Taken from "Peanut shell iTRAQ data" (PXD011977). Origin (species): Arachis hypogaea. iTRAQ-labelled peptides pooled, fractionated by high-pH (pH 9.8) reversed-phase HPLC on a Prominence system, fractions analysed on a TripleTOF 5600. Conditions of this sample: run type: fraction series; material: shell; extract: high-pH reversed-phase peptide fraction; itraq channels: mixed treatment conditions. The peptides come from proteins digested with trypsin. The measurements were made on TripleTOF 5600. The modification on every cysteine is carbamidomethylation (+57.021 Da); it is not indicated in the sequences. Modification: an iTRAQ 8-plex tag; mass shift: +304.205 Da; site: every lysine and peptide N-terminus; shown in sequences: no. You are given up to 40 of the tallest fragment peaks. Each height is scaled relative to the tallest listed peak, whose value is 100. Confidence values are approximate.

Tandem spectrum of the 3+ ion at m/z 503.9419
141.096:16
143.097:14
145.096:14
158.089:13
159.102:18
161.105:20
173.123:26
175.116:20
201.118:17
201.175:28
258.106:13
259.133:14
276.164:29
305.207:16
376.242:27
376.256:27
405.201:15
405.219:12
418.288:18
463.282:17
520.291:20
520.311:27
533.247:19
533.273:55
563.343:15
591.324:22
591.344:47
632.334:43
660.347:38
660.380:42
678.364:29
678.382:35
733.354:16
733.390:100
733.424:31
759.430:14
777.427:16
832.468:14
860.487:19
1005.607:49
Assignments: y1 175.116, y2 276.164, y3 405.201, y4 533.273, y5 632.334, y6 733.390, y7 832.468, b1 376.256, b2 463.282, b3 520.311, b4 591.344, b5 678.364, b6 777.427, b6-H2O 759.430, b7-H2O 860.487, a4 563.343, int QE 258.106
Putative peptide: ASGASVTVQETR (confident, 99%)
Modifications: only the fixed ones | Chemical formula: C55[13C]7H108N19[15N]O23 | Monoisotopic mass: 1508.8101 Da | Precursor mass error: -4.1 ppm | Share of listed intensity explained: 49% | Bonds covered: 11 of 11 | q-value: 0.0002 | Order taken from the database: none